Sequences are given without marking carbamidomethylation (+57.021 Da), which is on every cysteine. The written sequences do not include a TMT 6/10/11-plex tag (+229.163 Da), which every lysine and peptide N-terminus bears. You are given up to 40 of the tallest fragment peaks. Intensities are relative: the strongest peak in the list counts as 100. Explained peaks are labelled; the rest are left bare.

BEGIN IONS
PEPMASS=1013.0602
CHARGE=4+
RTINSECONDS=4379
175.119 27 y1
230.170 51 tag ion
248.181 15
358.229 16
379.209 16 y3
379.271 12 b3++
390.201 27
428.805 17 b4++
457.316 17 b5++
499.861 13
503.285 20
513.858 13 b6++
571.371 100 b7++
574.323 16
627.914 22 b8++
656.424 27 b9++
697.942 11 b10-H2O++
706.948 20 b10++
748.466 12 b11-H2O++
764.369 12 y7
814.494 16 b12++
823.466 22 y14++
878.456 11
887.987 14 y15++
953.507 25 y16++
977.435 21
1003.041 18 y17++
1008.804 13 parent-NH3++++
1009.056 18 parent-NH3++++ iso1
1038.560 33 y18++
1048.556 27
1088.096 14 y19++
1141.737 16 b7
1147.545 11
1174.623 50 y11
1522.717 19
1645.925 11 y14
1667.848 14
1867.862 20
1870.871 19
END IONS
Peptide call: AKVVGIDLGTTNSCVAVMEGGKPTVIANAEGFR
Conf.: 0.99
Mods: only the fixed ones
Elemental formula: C168[13C]12H301N44[15N]3O53S2
Theoretical neutral mass: 4048.2058 Da
Precursor error: +1.5 ppm
Explained intensity: 71%
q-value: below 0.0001
Likely also present: CIACGADAVMIGSPFAR, charge 2, m/z 1013.00; its peaks: b2 (503.285); b3 (574.323); y8 (878.456); b7 (977.435); y10 (1048.556); b9 (1147.545); y15 (1522.717)

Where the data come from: Species sampled: Synechococcus elongatus PCC 7942 = FACHB-805. Sample conditions: strain: PCC 7942; method: TMT labelling, nanoLC-MS/MS Q Exactive HF-X, HCD DDA; mixed conditions: uninduced, 2 h induced, 4 h induced degron system (3 replicates each). Digest: trypsin.